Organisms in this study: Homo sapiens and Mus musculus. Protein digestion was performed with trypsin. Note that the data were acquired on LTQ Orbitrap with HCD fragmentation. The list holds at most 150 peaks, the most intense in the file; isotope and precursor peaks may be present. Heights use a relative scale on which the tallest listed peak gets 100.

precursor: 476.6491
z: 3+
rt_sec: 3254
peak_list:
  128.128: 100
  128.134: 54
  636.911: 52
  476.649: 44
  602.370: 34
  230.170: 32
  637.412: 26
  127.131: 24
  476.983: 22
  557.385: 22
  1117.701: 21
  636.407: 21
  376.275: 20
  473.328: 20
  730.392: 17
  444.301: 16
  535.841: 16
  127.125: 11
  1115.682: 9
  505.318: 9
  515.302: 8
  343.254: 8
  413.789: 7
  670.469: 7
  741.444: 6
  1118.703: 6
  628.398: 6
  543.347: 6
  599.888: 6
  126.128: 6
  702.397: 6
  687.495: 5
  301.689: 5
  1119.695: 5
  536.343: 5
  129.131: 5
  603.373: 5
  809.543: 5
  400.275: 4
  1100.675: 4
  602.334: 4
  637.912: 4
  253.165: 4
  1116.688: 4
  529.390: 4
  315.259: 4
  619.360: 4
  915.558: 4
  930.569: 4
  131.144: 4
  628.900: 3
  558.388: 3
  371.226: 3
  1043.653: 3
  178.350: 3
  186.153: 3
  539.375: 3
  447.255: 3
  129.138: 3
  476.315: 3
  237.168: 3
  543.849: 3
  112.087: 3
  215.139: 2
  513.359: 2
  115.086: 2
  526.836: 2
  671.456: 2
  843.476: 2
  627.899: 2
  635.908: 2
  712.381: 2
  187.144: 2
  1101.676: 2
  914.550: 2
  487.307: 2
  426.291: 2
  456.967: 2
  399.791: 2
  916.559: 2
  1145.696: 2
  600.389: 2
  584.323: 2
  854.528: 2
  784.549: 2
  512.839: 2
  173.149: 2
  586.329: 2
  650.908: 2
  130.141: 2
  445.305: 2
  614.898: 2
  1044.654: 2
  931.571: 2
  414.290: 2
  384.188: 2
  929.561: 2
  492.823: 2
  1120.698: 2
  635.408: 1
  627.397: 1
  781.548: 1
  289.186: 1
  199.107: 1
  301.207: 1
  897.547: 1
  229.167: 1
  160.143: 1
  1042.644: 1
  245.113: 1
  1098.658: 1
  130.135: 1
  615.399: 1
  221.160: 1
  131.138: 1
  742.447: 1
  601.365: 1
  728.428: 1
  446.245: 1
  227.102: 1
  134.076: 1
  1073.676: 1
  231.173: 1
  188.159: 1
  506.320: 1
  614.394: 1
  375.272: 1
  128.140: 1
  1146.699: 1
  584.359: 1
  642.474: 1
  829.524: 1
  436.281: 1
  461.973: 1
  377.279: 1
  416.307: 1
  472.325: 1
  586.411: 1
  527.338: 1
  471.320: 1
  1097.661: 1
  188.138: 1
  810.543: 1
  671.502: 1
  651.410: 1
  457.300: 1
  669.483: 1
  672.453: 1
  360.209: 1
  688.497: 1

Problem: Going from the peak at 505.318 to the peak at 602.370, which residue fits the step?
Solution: A residue mass of 97.053, that of proline (P), matches the observed gap of 97.052.

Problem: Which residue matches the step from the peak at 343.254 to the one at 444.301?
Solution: It works out to 101.047, which fits threonine (T) (residue mass 101.048).

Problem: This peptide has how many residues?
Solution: 8 residues in total.

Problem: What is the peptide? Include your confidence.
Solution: [TMT6plex]-LTLLRPEK[TMT6plex] - 0.90 / [TMT6plex]-ITLLRPEK[TMT6plex] - 0.05

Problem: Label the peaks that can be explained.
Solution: imm R-NH3 112.087 | reporter 126.128 | reporter 127.125 | reporter 127.131 | reporter 128.128 | reporter 128.134 | reporter 128.140 | reporter 129.131 | reporter 129.138 | reporter 130.135 | reporter 130.141 | reporter 131.138 | reporter 131.144 | intact tag 230.170 | intact tag iso1 231.173 | y2++ 253.165 | y3++ 301.689 | a1 315.259 | b1 343.254 | y4-NH3++ 371.226 | y1 376.275 | y1 iso1 377.279 | b5++ 413.789 | b5++ iso1 414.290 | a2 416.307 | b2-H2O 426.291 | y5++ 436.281 | b2 444.301 | b2 iso1 445.305 | prec+++ 476.649 | prec+++ iso1 476.983 | y2-H2O 487.307 | y6++ 492.823 | y2 505.318 | y2 iso1 506.320 | b7++ 526.836 | b7++ iso1 527.338 | a3 529.390 | b3-H2O 539.375 | y7++ 543.347 | y7++ iso1 543.849 | b3 557.385 | b3 iso1 558.388 | y3-H2O 584.359 | y3 602.370 | y3 iso1 603.373 | a4 642.474 | b4 670.469 | y4-NH3 741.444 | y4-NH3 iso1 742.447 | b5-NH3 809.543 | b5-NH3 iso1 810.543 | y5-NH3 854.528

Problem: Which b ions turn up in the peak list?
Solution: b1, b2, b3, b4, b5 and b7.

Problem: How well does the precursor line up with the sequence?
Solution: The calculated m/z is 476.6499, so the error is -1.6 ppm.

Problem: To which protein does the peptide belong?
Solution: Mucin-16 (MUC16, Q8WXI7, Homo sapiens), residues 12284 to 12291; it is shared, with other genes numbering 1.